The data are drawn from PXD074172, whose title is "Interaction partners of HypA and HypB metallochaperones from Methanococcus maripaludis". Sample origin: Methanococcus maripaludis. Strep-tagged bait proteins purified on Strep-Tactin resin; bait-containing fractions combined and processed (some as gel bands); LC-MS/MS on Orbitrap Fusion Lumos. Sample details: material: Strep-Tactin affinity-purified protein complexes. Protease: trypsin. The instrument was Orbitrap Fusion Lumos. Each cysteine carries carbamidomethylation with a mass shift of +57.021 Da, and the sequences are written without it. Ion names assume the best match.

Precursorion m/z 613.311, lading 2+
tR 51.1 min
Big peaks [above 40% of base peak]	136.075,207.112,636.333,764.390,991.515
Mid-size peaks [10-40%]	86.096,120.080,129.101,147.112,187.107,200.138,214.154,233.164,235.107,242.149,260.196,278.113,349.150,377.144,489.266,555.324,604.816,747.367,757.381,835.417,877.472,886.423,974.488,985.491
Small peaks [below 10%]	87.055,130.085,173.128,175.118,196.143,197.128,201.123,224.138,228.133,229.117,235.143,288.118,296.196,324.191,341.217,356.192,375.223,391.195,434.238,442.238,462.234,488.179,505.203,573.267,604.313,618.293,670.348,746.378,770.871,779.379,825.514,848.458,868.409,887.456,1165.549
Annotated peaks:
y1	147.112
y2	260.196
y3	375.223
y4	489.266
y5	636.333
y6	764.390
y7	877.472
y8	991.515
b2	235.107
b3	349.150
b4	462.234
y1-18	129.101
y1-17	130.085
y6-18	746.378
y6-17	747.367
y8-17	974.488
b5-17	573.267
a2	207.112
a4	434.238
precursor-18(2+)	604.313
internal-NL-28	200.138
internal-DI-28	201.123
internal-LQ-28	214.154
internal-NL	228.133
internal-DI	229.117
internal-LQ	242.149
internal-YN	278.113
internal-NLQ	356.192
internal-FND	377.144
internal-YNL	391.195
internal-QFND	505.203
L/I immonium	86.096
N immonium	87.055
F immonium	120.080
Y immonium	136.075
Match: AYNLQFNDIK
Certainty: 0.99
Could also be: none in contention
Formula: C56H84N14O17
Calculated mass: 1224.6139 Da
Matched intensity: 70%
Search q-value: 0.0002
Protein's organism: Methanococcus maripaludis